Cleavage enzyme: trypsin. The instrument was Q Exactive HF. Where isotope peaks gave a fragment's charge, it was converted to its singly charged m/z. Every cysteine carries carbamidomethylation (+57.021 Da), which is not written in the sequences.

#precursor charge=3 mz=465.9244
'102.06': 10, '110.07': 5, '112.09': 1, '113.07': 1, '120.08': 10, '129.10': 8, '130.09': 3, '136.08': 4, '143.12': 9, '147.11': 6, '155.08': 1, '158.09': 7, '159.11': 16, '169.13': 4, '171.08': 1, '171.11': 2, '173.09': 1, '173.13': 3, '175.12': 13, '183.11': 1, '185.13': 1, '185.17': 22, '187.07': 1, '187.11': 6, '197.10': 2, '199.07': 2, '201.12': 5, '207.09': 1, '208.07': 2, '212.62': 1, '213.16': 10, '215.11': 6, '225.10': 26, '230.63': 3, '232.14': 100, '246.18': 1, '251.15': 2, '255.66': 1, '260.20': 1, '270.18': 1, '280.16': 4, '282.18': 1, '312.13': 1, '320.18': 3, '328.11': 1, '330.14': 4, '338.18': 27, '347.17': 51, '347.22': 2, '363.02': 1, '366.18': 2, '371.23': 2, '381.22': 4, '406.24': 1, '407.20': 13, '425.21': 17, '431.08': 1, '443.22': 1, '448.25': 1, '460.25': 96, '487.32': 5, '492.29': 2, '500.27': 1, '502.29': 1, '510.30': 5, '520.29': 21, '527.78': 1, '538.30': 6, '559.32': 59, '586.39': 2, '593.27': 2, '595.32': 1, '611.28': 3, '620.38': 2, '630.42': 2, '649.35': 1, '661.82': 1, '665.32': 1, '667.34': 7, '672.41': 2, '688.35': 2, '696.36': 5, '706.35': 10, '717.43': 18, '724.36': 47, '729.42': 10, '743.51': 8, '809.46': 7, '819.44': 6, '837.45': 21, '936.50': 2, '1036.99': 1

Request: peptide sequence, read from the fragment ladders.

The 3+ precursor at m/z 465.9244 corresponds to a neutral mass of 1394.751 Da.

y series, C-terminal end first, starting from the mass of water plus a proton (19.018):
y1 175.12: +156.10 = R
y2 232.14: +57.02 = G
y3 347.17: +115.03 = D
y4 460.25: +113.08 = L/I
y5 559.32: +99.07 = V
y6 672.41: +113.09 = L/I
y7 729.42: +57.01 = G
From: last y ion; to: whole peptide (MH+); difference: 666.34 = an unassigned stretch

b series, N-terminal end first, starting from the mass of a proton (1.007):
b2 225.10: +224.09 = a gap that could be H + S
b3 338.18: +113.08 = L/I
b4 425.21: +87.03 = S
b5 538.30: +113.09 = L/I
b6 667.34: +129.04 = E
b7 724.36: +57.02 = G
b8 837.45: +113.09 = L/I

These singly charged ions give only part of the sequence: [gap 224.09]LSLEGLVLDGR. Read L as L or I.

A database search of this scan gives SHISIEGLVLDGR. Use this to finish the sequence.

Gap 224.09 -> SH (224.091)
The peptide's calculated mass is 1394.752 Da.

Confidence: 0.99
Fragment assignments: 232.14 y2, 460.25 y4, 559.32 y5, 347.17 y3, 724.36 b7, 338.18 b3, 225.10 b2, 185.17 int. LV-CO, 520.29 b5-H2O, 837.45 b8, 425.21 b4, 407.20 b4-H2O, 175.12 y1, 729.42 y7, 706.35 b7-H2O, 102.06 imm. E, 213.16 int. LV, 143.12 int. GL-CO, 158.09 y1-NH3, 809.46 a8, 667.34 b6, 538.30 b5, 819.44 b8-H2O, 215.11 y2-NH3, 201.12 int. IS, 110.07 imm. H, 510.30 a5, 330.14 y3-NH3, 280.16 y5 2+, 230.63 y4 2+, 173.13 int. IS-CO, 171.11 int. GL, 672.41 y6, 251.15 int. HI, 197.10 a2, 112.09 imm. R-NH3, 270.18 int. GLV, 187.07 int. EG, 183.11 int. IS-H2O, 207.09 b2-H2O, 443.22 y4-NH3